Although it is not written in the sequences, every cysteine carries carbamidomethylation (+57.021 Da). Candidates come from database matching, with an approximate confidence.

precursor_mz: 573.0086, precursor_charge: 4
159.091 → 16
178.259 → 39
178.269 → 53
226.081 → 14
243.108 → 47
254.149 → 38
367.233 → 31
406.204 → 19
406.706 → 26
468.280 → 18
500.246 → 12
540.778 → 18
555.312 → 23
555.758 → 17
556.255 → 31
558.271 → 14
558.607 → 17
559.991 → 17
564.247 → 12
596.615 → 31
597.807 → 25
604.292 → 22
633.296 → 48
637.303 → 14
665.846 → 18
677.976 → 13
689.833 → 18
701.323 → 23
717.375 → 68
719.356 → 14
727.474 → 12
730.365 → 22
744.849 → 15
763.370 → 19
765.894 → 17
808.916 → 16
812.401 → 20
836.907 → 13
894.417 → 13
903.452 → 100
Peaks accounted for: 633.30 is y11++, 596.62 is y15+++, 556.26 is y10-NH3++, 763.37 is y13++, 689.83 is y12++, 555.76 is y10-H2O++, 558.61 is y14+++ 13C, 558.27 is y14+++, 836.91 is y14++, 894.42 is y15++, 500.25 is y9++
Call: GNSDQDFFLHENSLHQEGSK
Confidence in the match: very likely, 90%
Modifications: none
Formula: C97H141N29O36
Calculated mass: 2288.0094 Da
Bond coverage: 6 of 19
Protein match: Oxidation resistance protein 1 (OXR1, A0A096NYI7)
Observed mass: 2288.005 Da

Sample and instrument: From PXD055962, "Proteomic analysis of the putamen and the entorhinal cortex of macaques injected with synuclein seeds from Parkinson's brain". Conditions of this sample: organism: Papio (baboon). Protease used: trypsin. How were the spectra acquired? On Orbitrap Fusion Lumos, using HCD.